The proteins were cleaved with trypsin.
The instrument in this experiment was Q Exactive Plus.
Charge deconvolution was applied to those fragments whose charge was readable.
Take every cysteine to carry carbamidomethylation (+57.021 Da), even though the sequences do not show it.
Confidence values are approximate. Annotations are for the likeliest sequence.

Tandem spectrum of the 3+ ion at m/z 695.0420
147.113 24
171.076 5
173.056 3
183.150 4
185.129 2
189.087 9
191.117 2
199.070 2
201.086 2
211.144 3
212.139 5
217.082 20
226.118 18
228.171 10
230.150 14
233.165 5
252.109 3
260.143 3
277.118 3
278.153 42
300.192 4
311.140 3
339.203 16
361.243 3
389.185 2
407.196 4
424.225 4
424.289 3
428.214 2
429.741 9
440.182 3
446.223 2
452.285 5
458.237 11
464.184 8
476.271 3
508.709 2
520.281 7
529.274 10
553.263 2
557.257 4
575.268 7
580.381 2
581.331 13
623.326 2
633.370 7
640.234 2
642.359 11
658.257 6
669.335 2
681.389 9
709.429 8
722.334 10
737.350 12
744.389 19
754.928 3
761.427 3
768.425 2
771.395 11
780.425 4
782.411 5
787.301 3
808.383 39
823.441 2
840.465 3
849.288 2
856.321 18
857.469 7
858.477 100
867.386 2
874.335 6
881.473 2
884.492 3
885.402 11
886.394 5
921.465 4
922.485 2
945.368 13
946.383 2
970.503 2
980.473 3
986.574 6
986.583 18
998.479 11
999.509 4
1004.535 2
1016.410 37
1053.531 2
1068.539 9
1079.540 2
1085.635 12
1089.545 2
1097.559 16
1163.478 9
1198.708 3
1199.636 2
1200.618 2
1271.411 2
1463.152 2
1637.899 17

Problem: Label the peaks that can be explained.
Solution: 147.113 y1+ +K, 278.153 y2+ +M, 407.196 y3+ +E, 520.281 y4+ +I, 633.370 y5+ +I, 761.427 y6+ +Q, 858.477 y7+ +P, 429.741 y7++, 986.574 y8+ +K, 1085.635 y9+ +V, 1198.708 y10+ +L, 681.389 y11++ +Y, 754.928 y12++ +F, 1637.899 y13+ +E, 217.082 b2+ +TD, 446.223 b4+ +TK, 575.268 b5+ +E, 722.334 b6+ +F, 885.402 b7+ +Y, 998.479 b8+ +L, 1097.559 b9+ +V, 782.411 b13++, 260.143 y2-H2O+, 389.185 y3-H2O+, 744.389 y6-NH3+, 840.465 y7-H2O+, 199.070 b2-H2O+, 428.214 b4-H2O+, 557.257 b5-H2O+, 867.386 b7-H2O+, 980.473 b8-H2O+, 1079.540 b9-H2O+, 189.087 a2+, 212.139 TK-H2O internal, 226.118 PQ internal, 228.171 VK internal, 230.150 TK internal, 277.118 EF internal, 311.140 FY internal, 339.203 PQI internal, 424.225 FYL internal, 440.182 EFY internal, 452.285 PQII internal, 553.263 EFYL internal, 581.331 PQIIE internal

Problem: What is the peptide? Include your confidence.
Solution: TDTKEFYLVKPQIIEMK
Confidence in the match: firm, 99%

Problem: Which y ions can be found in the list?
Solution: y1, y2, y3, y4, y5, y6, y7, y8, y9, y10, y11, y12 and y13.

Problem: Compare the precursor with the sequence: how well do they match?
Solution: The mass error is -1.4 ppm, as the calculated m/z is 695.0430.

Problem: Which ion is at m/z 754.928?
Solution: The signal at m/z 754.928 is annotated y12++: the last 12 residues (FYLVKPQIIEMK), charge 2+.

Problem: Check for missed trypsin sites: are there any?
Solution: The peptide has 1, after K4.